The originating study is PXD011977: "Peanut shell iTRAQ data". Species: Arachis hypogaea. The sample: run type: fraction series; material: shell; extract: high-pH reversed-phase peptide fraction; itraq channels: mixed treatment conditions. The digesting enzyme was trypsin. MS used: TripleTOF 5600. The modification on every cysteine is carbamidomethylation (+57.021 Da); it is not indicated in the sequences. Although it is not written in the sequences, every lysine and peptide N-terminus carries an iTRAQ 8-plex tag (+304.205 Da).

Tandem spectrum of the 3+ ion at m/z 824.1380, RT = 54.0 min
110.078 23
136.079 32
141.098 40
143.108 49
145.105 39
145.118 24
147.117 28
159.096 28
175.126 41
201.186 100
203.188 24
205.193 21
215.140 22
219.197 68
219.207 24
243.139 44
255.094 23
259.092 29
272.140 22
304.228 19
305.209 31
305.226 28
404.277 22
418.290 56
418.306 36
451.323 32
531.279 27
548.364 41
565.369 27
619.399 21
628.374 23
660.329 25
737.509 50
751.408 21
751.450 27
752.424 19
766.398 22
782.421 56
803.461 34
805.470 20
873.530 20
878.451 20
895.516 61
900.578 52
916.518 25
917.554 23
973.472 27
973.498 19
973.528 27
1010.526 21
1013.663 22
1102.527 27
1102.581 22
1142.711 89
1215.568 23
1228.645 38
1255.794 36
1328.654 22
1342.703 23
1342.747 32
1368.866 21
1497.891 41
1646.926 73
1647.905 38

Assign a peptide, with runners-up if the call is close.
KYIELLEAEIEELNR
Confidence: confident

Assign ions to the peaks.
| m/z | ion |
|---|---|
| 272.14 | y2-NH3 |
| 531.28 | y4 |
| 619.40 | b5-H2O(2+) |
| 660.33 | y5 |
| 737.51 | b1 |
| 900.58 | b2 |
| 973.50 | y8 |
| 1013.66 | b3 |
| 1102.53 | y9 |
| 1142.71 | b4 |
| 1255.79 | b5 |
| 1368.87 | b6 |
| 1497.89 | b7 |

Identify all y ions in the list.
y4, y5, y8 and y9.

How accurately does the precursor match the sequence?
The calculated value is m/z 824.1386, and the resulting error is -0.7 ppm.